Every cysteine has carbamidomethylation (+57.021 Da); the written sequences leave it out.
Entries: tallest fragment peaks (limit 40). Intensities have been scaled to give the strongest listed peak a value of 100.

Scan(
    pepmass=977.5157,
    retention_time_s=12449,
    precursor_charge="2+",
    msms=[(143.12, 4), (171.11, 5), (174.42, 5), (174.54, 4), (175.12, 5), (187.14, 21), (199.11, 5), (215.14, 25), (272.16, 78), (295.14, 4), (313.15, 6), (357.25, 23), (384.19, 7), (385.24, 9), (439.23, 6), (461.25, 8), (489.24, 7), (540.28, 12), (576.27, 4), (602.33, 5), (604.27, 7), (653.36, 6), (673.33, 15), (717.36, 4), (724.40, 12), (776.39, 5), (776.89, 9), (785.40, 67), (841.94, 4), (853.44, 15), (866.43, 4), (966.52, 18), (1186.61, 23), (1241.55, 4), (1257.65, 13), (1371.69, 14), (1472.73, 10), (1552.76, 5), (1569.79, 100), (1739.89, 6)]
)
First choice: no reliable match
Observed mass: 1953.017 Da

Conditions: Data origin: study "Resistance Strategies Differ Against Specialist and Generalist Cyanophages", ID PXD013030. Conditions of this sample: organism: Synechococcus; treatment: cyanophage infection. Digested with trypsin. Instrument = Q Exactive; fragmentation = HCD.